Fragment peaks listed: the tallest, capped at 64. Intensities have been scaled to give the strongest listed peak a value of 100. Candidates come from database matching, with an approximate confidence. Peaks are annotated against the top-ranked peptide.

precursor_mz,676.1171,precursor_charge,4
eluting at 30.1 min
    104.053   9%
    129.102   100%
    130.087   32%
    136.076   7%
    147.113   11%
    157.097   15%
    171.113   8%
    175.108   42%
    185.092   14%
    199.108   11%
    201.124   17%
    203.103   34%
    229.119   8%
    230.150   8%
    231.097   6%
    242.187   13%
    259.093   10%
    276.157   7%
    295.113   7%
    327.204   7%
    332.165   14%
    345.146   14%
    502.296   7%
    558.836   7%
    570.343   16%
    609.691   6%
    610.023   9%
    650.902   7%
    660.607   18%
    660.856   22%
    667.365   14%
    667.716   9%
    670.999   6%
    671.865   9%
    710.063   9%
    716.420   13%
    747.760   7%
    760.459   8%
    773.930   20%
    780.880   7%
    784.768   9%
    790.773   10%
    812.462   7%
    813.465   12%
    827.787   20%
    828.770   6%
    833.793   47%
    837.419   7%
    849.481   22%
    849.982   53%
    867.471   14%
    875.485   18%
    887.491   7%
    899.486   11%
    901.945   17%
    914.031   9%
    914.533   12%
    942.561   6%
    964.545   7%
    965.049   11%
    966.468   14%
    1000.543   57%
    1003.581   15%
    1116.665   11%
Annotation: 104.053 [imm(M)], 129.102 [y1-H2O], 130.087 [y1-NH3], 147.113 [y1], 175.108 [a2], 185.092 [b2-H2O], 201.124 [internal ID-CO], 203.103 [b2], 229.119 [internal ID], 231.097 [internal TE], 242.187 [internal LK], 259.093 [internal EE], 276.157 [y2], 502.296 [y9++], 558.836 [y10++], 650.902 [y12++], 667.365 [y18+++], 671.865 [prec-NH3++++], 710.063 [y19+++], 716.420 [y13++], 747.760 [y20+++], 760.459 [y7], 773.930 [y14++], 790.773 [y21+++], 833.793 [y22+++], 867.471 [y23+++], 875.485 [y8], 887.491 [y16++], 1000.543 [y18++], 1003.581 [y9], 1116.665 [y10]
Proposed sequence: TTEELKPENIDMAIIKDSGKLVEK
Confidence in the match: 99%
Elemental formula: C117H201N29O41S
Precursor mass error: +5.1 ppm
Matched intensity: 59%
Cleavages seen: 16 of 23
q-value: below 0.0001
Measured neutral mass: 2700.439 Da
Order taken from the database: P7-E8, N9-I10, A13-I14, S18-V22

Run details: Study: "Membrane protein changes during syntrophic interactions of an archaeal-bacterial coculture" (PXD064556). Species listed for the study: Nitratidesulfovibrio vulgaris str. Hildenborough and Methanococcus maripaludis S2. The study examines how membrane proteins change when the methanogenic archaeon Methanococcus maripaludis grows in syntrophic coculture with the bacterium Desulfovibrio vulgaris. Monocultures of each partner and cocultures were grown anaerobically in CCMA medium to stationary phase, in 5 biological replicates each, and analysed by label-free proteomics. Proteins were proteolysed with trypsin. The fragmentation method was HCD, and the measurements were made on Orbitrap Exploris 480.